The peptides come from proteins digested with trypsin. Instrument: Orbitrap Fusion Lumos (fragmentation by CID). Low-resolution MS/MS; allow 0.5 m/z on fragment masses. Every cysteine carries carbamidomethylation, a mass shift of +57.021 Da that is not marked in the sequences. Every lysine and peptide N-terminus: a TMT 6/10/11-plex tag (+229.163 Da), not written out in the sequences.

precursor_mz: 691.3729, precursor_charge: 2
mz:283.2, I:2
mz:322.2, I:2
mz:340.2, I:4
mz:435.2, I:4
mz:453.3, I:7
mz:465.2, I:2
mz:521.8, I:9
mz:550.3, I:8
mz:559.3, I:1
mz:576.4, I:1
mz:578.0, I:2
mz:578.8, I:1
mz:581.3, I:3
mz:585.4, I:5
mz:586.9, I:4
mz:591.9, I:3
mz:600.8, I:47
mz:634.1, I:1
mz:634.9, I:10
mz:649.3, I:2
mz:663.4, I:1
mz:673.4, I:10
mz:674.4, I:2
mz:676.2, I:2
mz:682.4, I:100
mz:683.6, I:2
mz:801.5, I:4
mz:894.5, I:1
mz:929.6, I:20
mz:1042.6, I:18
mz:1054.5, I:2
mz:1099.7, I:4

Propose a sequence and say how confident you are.
1) SLEELQIGTY (very strong, 99%)

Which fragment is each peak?
- 283.2: y2
- 340.2: y3
- 435.2: y4-H2O
- 453.3: y4
- 559.3: b3
- 581.3: y5
- 682.4: prec-H2O(2+)
- 801.5: b5
- 929.6: b6
- 1042.6: b7
- 1099.7: b8

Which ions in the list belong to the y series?
y2, y3, y4 and y5.

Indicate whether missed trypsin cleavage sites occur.
None.

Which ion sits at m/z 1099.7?
m/z 1099.7, ion b8, the first 8 residues (SLEELQIG), charge 1+.